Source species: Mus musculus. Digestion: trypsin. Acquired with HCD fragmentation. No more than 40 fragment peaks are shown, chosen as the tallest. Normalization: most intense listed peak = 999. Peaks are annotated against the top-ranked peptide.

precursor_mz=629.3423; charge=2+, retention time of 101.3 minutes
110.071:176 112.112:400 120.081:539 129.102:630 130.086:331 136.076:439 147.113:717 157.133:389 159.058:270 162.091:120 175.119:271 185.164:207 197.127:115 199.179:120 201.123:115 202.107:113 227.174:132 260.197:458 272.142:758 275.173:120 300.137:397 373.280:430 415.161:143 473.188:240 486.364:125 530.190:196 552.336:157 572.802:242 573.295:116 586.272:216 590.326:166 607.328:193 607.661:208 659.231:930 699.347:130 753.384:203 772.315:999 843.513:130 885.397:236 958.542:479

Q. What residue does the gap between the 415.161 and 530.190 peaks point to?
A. Delta = 115.029; match: aspartate (D) (residue mass 115.027).

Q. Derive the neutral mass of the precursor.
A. From (m/z − 1.00728) × 2 we get 1256.670 Da.

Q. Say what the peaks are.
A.
a1	112.11
y1-H2O	129.10
y1-NH3	130.09
y1	147.11
internal-LI-CO	199.18
internal-LI	227.17
y2	260.20
a2	272.14
b2	300.14
y3	373.28
b3	415.16
internal-DDEL	473.19
y4	486.36
b4	530.19
b5	659.23
b6	772.32
y7	843.51
b7	885.40
y8	958.54

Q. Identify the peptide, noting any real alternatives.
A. (+26.02)-IC(+57.02)DDELILIK - 0.90

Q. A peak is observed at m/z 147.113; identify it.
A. The ion at m/z 147.113 is y1, corresponding to the last residue (K), charge 1+.

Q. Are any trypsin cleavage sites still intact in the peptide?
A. No.

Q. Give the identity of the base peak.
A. m/z 772.315 corresponds to b6, i.e. the first 6 residues (ICDDEL), charge 1+.